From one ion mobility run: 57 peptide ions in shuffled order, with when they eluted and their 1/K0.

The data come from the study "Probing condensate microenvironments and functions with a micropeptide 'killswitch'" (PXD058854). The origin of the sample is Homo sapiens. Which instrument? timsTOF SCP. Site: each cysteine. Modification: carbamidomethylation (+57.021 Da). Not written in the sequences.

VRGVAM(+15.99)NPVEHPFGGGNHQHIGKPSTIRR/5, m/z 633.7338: 17.9 min, 1/K0 0.943
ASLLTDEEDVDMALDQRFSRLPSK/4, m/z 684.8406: 46.2 min, 1/K0 0.904
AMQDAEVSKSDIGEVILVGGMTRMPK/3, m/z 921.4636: 44.9 min, 1/K0 1.162
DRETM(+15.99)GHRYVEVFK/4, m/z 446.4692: 19.0 min, 1/K0 0.760
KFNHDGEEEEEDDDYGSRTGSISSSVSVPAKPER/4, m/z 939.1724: 23.1 min, 1/K0 1.129
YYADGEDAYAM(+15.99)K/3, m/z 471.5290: 19.3 min, 1/K0 0.797
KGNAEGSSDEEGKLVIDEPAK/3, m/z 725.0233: 20.6 min, 1/K0 0.960
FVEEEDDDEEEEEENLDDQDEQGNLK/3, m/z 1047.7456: 27.8 min, 1/K0 1.139
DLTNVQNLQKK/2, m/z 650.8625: 19.6 min, 1/K0 0.981
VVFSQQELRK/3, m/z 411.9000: 20.7 min, 1/K0 0.706
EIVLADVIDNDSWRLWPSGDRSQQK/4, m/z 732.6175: 54.1 min, 1/K0 0.981
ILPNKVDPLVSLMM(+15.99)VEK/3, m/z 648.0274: 49.2 min, 1/K0 0.854
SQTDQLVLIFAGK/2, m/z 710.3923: 49.0 min, 1/K0 0.989
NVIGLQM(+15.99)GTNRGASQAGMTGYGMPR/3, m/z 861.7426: 32.4 min, 1/K0 1.125
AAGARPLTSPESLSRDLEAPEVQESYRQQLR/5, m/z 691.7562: 37.0 min, 1/K0 0.960
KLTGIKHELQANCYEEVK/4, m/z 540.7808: 21.5 min, 1/K0 0.858
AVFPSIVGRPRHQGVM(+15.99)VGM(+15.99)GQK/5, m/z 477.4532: 26.1 min, 1/K0 0.840
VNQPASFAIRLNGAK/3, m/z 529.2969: 31.9 min, 1/K0 0.838
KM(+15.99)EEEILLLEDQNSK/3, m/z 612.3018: 33.4 min, 1/K0 0.904
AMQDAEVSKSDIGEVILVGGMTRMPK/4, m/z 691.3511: 44.9 min, 1/K0 1.006
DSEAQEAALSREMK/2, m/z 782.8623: 20.6 min, 1/K0 1.066
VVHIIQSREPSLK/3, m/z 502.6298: 22.0 min, 1/K0 0.790
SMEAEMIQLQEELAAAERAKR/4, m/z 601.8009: 47.7 min, 1/K0 0.833
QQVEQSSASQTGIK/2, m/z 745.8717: 13.3 min, 1/K0 0.999
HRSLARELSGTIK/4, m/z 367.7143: 17.9 min, 1/K0 0.730
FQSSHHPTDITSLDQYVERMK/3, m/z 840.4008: 36.9 min, 1/K0 1.090
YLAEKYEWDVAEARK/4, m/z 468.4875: 29.0 min, 1/K0 0.766
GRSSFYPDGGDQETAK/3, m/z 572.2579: 17.0 min, 1/K0 0.853
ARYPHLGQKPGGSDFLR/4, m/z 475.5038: 24.2 min, 1/K0 0.850
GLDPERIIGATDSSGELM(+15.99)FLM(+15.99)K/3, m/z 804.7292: 48.4 min, 1/K0 0.950
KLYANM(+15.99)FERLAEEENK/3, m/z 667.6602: 37.2 min, 1/K0 0.932
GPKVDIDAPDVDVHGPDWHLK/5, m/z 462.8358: 37.1 min, 1/K0 0.780
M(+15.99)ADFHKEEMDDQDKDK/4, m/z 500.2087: 12.1 min, 1/K0 0.773
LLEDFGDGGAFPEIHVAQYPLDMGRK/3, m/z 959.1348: 50.1 min, 1/K0 1.057
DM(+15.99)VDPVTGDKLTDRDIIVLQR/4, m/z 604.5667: 38.8 min, 1/K0 0.899
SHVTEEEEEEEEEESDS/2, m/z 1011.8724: 13.7 min, 1/K0 1.103
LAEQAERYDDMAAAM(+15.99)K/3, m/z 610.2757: 20.9 min, 1/K0 0.882
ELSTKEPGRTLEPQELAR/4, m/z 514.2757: 25.2 min, 1/K0 0.855
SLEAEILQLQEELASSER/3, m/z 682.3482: 60.3 min, 1/K0 0.926
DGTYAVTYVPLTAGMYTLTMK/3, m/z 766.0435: 57.8 min, 1/K0 1.024
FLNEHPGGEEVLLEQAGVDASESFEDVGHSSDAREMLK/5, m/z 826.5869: 49.2 min, 1/K0 1.039
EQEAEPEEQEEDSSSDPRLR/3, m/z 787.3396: 16.5 min, 1/K0 1.002
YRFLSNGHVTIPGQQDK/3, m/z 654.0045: 30.3 min, 1/K0 0.887
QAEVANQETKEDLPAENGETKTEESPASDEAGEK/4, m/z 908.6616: 19.1 min, 1/K0 1.080
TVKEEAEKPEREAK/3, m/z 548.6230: 10.9 min, 1/K0 0.835
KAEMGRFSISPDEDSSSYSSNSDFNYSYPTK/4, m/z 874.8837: 35.5 min, 1/K0 0.959
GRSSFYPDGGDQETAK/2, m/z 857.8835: 17.0 min, 1/K0 1.058
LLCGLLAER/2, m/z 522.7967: 38.4 min, 1/K0 0.878
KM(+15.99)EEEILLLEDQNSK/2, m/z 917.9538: 33.3 min, 1/K0 1.114
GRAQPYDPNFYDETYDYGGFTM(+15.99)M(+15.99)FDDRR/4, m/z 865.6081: 42.2 min, 1/K0 1.025
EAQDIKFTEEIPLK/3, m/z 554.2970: 38.0 min, 1/K0 0.860
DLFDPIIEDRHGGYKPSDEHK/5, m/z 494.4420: 32.4 min, 1/K0 0.820
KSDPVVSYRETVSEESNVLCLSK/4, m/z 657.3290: 36.8 min, 1/K0 0.939
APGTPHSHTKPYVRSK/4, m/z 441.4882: 10.8 min, 1/K0 0.719
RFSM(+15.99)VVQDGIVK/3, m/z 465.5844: 25.6 min, 1/K0 0.764
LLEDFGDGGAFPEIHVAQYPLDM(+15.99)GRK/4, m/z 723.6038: 47.3 min, 1/K0 0.973
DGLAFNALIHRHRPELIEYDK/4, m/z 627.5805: 38.0 min, 1/K0 0.903